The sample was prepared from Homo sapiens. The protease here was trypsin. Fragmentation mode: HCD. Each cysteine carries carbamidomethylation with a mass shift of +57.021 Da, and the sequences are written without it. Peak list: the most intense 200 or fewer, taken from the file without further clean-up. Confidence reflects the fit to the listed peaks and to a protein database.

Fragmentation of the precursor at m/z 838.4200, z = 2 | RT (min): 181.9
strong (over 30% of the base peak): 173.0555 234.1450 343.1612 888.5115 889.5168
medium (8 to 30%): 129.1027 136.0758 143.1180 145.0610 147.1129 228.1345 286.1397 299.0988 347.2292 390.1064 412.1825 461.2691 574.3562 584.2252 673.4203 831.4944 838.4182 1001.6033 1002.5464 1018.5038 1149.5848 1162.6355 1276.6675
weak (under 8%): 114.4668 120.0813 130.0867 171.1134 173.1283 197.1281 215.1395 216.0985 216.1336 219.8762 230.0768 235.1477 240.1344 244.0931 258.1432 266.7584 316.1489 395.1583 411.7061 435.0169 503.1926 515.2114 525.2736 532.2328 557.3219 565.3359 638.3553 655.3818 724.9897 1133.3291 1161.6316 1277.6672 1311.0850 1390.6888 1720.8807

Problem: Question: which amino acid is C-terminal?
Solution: Residue: lysine (K).

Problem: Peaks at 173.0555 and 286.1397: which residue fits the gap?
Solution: The interval measures 113.0842 and matches leucine or isoleucine (L/I), residue mass 113.0841.

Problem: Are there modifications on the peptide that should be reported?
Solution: Yes. Modification entry: carbamylation on the N-terminus.

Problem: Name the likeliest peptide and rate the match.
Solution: (carb)-EINDCIGGTVLNISK
Estimated confidence: very high, 99%
Next best: none

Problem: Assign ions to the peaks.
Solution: 129.1027 [y_1-H2O] | 130.0867 [y_1-NH3] | 143.1180 [IG-CO internal] | 145.0610 [a_1] | 147.1129 [y_1] | 171.1134 [IG internal] | 173.0555 [b_1] | 216.0985 [GGT internal] | 216.1336 [y_2-H2O] | 228.1345 [IN internal] | 230.0768 [ND internal] | 234.1450 [y_2] | 235.1477 [y_2 13C] | 258.1432 [a_2] | 286.1397 [b_2] | 343.1612 [IND internal] | 347.2292 [y_3] | 390.1064 [NDC internal] | 461.2691 [y_4] | 503.1926 [INDC internal] | 515.2114 [b_4] | 574.3562 [y_5] | 673.4203 [y_6] | 831.4944 [y_8] | 838.4182 [parent^2] | 888.5115 [y_9] | 889.5168 [y_9 13C] | 1001.6033 [y_10] | 1161.6316 [y_11] | 1276.6675 [y_12] | 1277.6672 [y_12 13C] | 1390.6888 [y_13]

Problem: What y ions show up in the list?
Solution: y1, y2, y3, y4, y5, y6, y8, y9, y10, y11, y12 and y13.

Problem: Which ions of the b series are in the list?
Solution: b1, b2 and b4.

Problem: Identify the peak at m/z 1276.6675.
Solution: m/z 1276.6675 is labelled y_12, which refers to the last 12 residues (DCIGGTVLNISK), charge 1+.